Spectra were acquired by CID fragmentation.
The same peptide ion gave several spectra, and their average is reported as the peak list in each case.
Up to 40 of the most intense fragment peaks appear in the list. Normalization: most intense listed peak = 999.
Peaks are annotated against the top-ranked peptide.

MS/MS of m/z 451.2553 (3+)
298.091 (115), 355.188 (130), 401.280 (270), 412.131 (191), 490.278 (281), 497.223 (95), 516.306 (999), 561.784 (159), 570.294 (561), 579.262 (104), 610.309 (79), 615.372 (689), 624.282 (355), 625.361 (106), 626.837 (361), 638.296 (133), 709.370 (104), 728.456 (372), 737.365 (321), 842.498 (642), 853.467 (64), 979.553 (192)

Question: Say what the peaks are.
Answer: y4+ 516.306; y5+ 615.372; y7+ 842.498; y9++ 570.294; y6+ 728.456; y10++ 626.837; b5+ 624.282; b6+ 737.365; y8++ 490.278; y3+ 401.280; y8+ 979.553; int. C(cam)HN 412.131; y9-NH3++ 561.784; int. C(cam)H 298.091; a6+ 709.370

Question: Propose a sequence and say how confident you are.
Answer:
1) VLC(cam)HNLVDLLR 99%